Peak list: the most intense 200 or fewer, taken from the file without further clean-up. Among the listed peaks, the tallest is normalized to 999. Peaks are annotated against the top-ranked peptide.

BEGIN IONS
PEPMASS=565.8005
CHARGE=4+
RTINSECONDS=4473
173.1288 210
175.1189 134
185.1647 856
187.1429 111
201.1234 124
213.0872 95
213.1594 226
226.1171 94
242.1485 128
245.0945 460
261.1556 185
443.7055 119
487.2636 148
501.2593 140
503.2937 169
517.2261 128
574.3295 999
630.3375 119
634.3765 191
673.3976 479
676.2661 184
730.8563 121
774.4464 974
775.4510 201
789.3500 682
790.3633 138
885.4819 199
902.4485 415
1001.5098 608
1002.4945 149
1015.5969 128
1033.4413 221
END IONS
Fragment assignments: 261.1556 y2 | 503.2937 y3 | 574.3295 y4 | 673.3976 y5 | 774.4464 y6 | 1015.5969 y8 | 630.3375 y10++ | 213.1594 b2 | 1001.5098 b8 | 501.2593 b8++ | 885.4819 y7-NH3 | 185.1647 a2 | 173.1288 internal TV-CO | 201.1234 internal TV | 242.1485 internal LQ | 245.0945 internal PM(+15.99) | 775.4510 y6 M+1
Interpretation: VLDFEHFLPM(+15.99)LQTVAK(+114.04)NK (90%)
Mods: oxidation on M10 and a diglycine remnant of ubiquitin on K16
Molecular formula: C103H162N26O29S
Theoretical neutral mass: 2259.1722 Da
Mass error: +0.3 ppm
Backbone bonds with an ion: 8 of 17
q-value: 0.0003
Organism: Mus musculus
Neutral mass: 2259.173 Da
Order not shown by the fragments: V1-L2, D3-L8, P9-M10, L11-Q12, N17-K18

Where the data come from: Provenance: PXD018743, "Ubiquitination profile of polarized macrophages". The sample was prepared from Mus musculus. Sample details: material: macrophages; treatment: interleukin-4; extract: K-ε-GG ubiquitin remnant peptide enrichment. Proteolytic enzyme: trypsin. Spectra were acquired by HCD fragmentation; the instrument was Q Exactive.